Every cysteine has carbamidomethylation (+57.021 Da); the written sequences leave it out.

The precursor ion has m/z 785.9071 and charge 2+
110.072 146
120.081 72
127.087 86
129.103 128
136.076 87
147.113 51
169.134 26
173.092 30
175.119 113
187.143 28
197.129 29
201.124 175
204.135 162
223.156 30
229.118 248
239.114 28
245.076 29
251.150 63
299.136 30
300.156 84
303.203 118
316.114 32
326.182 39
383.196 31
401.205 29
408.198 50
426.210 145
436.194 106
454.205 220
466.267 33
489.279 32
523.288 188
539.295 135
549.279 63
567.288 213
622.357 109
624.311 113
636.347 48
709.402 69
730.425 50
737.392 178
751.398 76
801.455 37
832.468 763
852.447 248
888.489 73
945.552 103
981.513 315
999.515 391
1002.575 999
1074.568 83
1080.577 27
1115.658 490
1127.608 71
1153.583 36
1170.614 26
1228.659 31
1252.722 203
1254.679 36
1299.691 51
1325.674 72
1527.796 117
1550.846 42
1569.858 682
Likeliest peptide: VEATK(carb)FTEVGYVGK
Confidence: very likely
Monoisotopic mass: 1569.8039 Da | Precursor mass error: -2.7 ppm | Protein: ATP-dependent protease ATPase subunit HslU (hslU, A0A144L5S5) | Residues: 81-94 | Taxon: Enterobacter cloacae | Observed mass: 1569.800 Da
Assigned peaks: imm. F = 120.081, y1-H2O = 129.103, imm. Y = 136.076, y1 = 147.113, a2 = 201.124, y2 = 204.135, b2 = 229.118, b3 = 300.156, y3 = 303.203, b4-H2O = 383.196, b4 = 401.205, y4 = 466.267, y5 = 523.288, y6 = 622.357, y7 = 751.398, y8 = 852.447, y9-H2O = 981.513, y9 = 999.515, y10-NH3 = 1153.583, y10 = 1170.614, y12-NH3 = 1325.674

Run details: Sample species: Enterobacter cloacae. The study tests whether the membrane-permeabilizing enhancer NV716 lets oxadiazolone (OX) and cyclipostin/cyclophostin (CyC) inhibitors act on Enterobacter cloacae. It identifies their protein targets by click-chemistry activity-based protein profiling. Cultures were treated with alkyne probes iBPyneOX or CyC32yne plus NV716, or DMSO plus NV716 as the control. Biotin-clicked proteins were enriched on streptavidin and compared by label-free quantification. Recorded for this sample: strain: ATCC 23355; material: cell lysate; extract: streptavidin enrichment of click-labelled proteins. Proteolysis was carried out with trypsin. MS/MS acquired on Q Exactive Plus. Multiply charged fragments may be listed at their singly charged m/z, since the data were charge-deconvoluted.